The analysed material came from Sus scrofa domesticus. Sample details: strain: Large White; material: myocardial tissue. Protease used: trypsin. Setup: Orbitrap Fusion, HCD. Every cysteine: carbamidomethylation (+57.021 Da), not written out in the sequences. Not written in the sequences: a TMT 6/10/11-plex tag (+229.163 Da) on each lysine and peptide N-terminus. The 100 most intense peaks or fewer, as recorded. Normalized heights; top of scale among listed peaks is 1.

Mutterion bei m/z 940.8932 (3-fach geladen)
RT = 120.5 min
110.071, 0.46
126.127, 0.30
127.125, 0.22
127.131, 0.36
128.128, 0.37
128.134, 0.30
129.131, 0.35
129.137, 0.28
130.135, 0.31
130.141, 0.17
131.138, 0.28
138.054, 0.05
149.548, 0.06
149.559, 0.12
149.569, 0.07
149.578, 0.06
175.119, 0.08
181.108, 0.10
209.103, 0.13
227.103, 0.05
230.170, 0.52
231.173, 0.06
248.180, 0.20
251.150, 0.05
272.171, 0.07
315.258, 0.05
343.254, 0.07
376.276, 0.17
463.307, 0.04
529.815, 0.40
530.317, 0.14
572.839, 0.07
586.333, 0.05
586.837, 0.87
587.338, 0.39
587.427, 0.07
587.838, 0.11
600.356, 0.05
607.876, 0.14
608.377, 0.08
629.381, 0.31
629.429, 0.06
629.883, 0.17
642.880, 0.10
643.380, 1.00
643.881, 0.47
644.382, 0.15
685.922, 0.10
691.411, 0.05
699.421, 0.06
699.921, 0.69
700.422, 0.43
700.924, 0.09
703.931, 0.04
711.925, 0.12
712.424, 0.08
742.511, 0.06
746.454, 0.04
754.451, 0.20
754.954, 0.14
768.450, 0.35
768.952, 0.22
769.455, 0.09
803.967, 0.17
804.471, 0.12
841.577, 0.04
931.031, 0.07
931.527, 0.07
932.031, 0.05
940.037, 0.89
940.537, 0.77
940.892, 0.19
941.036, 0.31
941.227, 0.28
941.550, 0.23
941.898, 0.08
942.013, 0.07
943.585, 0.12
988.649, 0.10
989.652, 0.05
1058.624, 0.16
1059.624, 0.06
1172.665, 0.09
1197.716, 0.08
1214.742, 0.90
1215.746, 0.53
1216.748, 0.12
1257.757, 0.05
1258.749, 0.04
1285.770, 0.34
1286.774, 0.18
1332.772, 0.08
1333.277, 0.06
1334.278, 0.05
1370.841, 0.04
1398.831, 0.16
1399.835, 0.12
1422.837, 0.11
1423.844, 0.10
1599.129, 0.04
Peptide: KLNEDNLLHAPEFVIKPR
Estimated probability: 99%
Modified residues: only the fixed ones
Theoretical neutral mass: 2819.6630 Da
Precursor mass error: -1.9 ppm
Matched intensity: 72%
Measured neutral mass: 2819.658 Da
Fragment annotation: 110.071 imm H, 126.127 reporter ion, 127.125 reporter ion, 127.131 reporter ion, 128.128 reporter ion, 128.134 reporter ion, 129.131 reporter ion, 129.137 reporter ion, 130.135 reporter ion, 130.141 reporter ion, 131.138 reporter ion, 175.119 y1, 181.108 internal-HA-CO, 209.103 internal-HA, 227.103 internal-PE, 230.170 tag ion, 231.173 tag ion iso1, 251.150 internal-LH, 272.171 y2, 529.815 b5 2+, 530.317 b5 2+ iso1, 586.837 b6 2+, 587.338 b6 2+ iso1, 587.427 b1, 587.838 b6 2+ iso2, 607.876 y8 2+, 608.377 y8 2+ iso1, 629.429 y3, 643.380 b7 2+, 643.881 b7 2+ iso1, 644.382 b7 2+ iso2, 691.411 b8-NH3 2+, 699.921 b8 2+, 700.422 b8 2+ iso1, 700.924 b8 2+ iso2, 711.925 y10 2+, 712.424 y10 2+ iso1, 742.511 y4, 768.450 b9 2+, 768.952 b9 2+ iso1, 769.455 b9 2+ iso2, 803.967 b10 2+, 804.471 b10 2+ iso1, 841.577 y5, 931.031 y14-NH3 2+, 931.527 y14-NH3 2+ iso1, 932.031 y14-NH3 2+ iso2, 940.892 parent 3+, 941.227 parent 3+ iso1, 943.585 internal-PEFVIK, 988.649 y6, 989.652 y6 iso1, 1058.624 b5, 1059.624 b5 iso1, 1172.665 b6, 1197.716 y8-NH3, 1214.742 y8, 1215.746 y8 iso1, 1216.748 y8 iso2, 1370.841 a8, 1398.831 b8, 1399.835 b8 iso1, 1422.837 y10, 1423.844 y10 iso1